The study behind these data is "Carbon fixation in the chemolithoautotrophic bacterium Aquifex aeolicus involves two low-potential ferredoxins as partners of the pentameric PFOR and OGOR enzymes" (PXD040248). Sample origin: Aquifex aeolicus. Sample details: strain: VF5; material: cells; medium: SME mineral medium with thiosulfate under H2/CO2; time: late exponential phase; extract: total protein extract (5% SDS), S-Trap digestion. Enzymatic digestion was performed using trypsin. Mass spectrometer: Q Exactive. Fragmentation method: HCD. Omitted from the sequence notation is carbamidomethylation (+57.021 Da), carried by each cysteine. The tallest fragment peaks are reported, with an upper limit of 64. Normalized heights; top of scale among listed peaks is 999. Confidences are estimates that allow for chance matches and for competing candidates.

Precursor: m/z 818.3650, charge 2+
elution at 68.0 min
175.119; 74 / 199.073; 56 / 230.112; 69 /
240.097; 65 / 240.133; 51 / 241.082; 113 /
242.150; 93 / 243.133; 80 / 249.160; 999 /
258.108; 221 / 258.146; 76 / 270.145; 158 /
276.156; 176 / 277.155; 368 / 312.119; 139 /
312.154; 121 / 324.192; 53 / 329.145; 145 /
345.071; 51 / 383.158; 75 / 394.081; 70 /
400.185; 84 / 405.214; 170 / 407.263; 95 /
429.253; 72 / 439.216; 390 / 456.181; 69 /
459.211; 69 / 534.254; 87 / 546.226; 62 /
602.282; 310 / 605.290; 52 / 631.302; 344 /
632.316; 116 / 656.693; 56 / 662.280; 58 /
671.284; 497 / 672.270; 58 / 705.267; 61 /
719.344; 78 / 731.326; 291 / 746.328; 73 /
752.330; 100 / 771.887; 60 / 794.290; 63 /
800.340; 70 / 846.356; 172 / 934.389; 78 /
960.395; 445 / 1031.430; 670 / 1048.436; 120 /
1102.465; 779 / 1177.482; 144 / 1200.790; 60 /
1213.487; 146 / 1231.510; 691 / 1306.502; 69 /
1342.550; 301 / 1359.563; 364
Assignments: 276.156 [y2 +EK], 439.216 [y3 +Y], 602.282 [y4 +Y], 731.326 [y5 +E], 846.356 [y6 +D], 960.395 [y7 +N], 1031.430 [y8 +A], 1102.465 [y9 +A], 1231.510 [y10 +E], 1359.563 [y11 +Q], 277.155 [b2 +YL], 405.214 [b3 +Q], 534.254 [b4 +E], 605.290 [b5 +A], 258.146 [y2-H2O], 1213.487 [y10-H2O], 671.284 [y11-H2O^2], 1342.550 [b11-H2O], 249.160 [a2], 230.112 [QE-CO internal], 240.097 [QE-H2O internal], 242.150 [LQ internal], 258.108 [QE internal], 329.145 [QEA internal], 400.185 [QEAA internal]
Suggested sequence: YLQEAANDEYYEK
Certainty: near certain
Next best: none found
Error: +3.3 ppm
Explained intensity: 72%
Bond coverage: 10 of 12
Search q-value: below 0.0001
Precursor neutral mass: 1634.715 Da